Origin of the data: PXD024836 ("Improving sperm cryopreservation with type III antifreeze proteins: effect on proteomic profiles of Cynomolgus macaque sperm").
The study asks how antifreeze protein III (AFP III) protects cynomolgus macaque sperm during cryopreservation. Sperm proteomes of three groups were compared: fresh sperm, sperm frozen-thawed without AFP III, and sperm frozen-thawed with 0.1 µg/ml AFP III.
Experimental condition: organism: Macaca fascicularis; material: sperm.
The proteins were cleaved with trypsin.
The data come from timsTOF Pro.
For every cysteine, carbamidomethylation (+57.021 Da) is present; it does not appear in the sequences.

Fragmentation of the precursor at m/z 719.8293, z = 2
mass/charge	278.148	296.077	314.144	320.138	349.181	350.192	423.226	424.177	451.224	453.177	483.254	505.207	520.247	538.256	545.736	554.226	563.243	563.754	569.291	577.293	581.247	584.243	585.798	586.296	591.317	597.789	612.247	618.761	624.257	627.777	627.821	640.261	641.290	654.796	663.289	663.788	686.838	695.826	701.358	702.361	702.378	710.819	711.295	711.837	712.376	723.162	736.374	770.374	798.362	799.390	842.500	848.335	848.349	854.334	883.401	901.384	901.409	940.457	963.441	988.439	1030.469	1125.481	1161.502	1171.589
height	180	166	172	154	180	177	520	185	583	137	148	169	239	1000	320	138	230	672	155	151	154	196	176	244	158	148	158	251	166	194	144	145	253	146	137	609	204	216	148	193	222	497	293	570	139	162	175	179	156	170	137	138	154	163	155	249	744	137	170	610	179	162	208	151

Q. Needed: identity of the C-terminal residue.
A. K = lysine.

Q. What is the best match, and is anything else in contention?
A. LAEHSPYYEAMK 99%

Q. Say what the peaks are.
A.
y2: 278.148
y3: 349.181
b4: 451.224
b5-H2O: 520.247
b5: 538.256
b9^2: 545.736
y9^2: 563.243
b10^2: 581.247
y10-H2O^2: 618.761
y5-NH3: 624.257
y10^2: 627.777
y5: 641.290
y11^2: 663.289
p-H2O^2: 710.819
a7: 770.374
b7: 798.362
y7-H2O: 883.401
y7: 901.409
y8: 988.439
y9: 1125.481
b10: 1161.502

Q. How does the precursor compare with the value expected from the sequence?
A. The m/z calculates to 719.8372, so the error is -11.0 ppm.

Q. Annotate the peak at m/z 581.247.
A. m/z: 581.247 | Ion: b10^2 | Description: the first 10 residues (LAEHSPYYEA), charge 2+

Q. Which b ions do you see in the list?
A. b4, b5, b7, b9 and b10.